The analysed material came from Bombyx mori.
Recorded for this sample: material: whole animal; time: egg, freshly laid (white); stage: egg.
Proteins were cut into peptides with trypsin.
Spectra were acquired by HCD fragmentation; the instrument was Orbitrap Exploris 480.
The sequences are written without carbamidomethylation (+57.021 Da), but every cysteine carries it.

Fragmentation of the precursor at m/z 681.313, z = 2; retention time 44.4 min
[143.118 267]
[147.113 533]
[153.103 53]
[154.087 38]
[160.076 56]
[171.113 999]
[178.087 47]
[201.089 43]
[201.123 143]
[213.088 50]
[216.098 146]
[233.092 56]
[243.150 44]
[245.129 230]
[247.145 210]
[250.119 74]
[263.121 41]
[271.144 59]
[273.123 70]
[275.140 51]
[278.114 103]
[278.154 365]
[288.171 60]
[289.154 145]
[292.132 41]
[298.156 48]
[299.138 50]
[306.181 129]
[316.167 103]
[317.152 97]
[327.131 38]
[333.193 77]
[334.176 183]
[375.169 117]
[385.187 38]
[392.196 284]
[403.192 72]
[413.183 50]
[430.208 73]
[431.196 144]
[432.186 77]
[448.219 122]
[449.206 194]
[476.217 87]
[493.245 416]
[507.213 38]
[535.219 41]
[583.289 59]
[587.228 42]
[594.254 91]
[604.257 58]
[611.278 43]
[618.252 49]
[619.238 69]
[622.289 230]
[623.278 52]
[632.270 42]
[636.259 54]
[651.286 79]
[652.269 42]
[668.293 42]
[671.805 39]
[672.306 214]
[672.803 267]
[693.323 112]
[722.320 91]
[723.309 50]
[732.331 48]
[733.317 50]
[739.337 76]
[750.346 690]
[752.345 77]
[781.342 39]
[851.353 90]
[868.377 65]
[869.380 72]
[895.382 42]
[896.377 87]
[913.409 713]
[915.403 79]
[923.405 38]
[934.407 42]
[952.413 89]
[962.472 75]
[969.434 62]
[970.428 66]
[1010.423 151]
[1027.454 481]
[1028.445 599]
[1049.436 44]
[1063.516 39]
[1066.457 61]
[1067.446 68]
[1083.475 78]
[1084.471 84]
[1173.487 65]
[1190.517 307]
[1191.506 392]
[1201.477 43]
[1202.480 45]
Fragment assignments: [(147.113, "y1"), (201.089, "internal AE"), (216.098, "internal TN"), (250.119, "internal YN-CO"), (278.114, "internal YN"), (278.154, "y2"), (292.132, "internal YGA"), (375.169, "y3-NH3"), (392.196, "y3"), (432.186, "b3-NH3"), (476.217, "y4-NH3"), (493.245, "y4"), (622.289, "y5"), (651.286, "b5-H2O"), (652.269, "b5-NH3"), (672.306, "precursor-H2O++"), (672.803, "precursor-NH3++"), (693.323, "y6"), (722.320, "b6-H2O"), (723.309, "b6-NH3"), (732.331, "y7-H2O"), (733.317, "y7-NH3"), (750.346, "y7"), (869.380, "b7"), (896.377, "y8-NH3"), (913.409, "y8"), (952.413, "b8-H2O"), (970.428, "b8"), (1010.423, "y9-NH3"), (1027.454, "y9"), (1066.457, "b9-H2O"), (1067.446, "b9-NH3"), (1084.471, "b9"), (1173.487, "y10-NH3"), (1190.517, "y10")]
Top candidate: [Carbamyl]-KYNYGAETNMK, probability 90%
Modifications: carbamylation on the N-terminus | Elemental formula: C58H88N16O20S | Calculated monoisotopic mass: 1360.6082 Da | Matched intensity: 49% | Bond coverage: 10 of 10 | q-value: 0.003 | Protein match: Egg-specific protein (693022, Q17219) | Organism: Bombyx mori | Residues whose order the peaks leave open: none